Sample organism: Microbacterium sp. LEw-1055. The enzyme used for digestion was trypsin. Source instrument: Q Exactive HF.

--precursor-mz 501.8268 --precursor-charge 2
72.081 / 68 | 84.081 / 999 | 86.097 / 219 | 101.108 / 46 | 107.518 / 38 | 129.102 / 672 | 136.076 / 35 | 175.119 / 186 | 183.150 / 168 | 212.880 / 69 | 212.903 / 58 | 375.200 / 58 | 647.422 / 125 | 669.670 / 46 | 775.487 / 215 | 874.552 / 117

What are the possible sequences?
{"KVQFVILR": 0.99}

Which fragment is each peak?
y1 +R	175.119
y5	647.422
y6 +Q	775.487
y7 +V	874.552
a1	101.108
int(VQF)	375.200
Imm-V	72.081
Imm-K-NH3	84.081
Imm-L/I	86.097

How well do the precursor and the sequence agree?
Calc. m/z 501.8266, error +0.5 ppm.

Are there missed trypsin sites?
missed=1; after K1.

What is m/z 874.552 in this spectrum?
The peak at m/z 874.552 is the ion y7, which here means the last 7 residues (VQFVILR), charge 1+.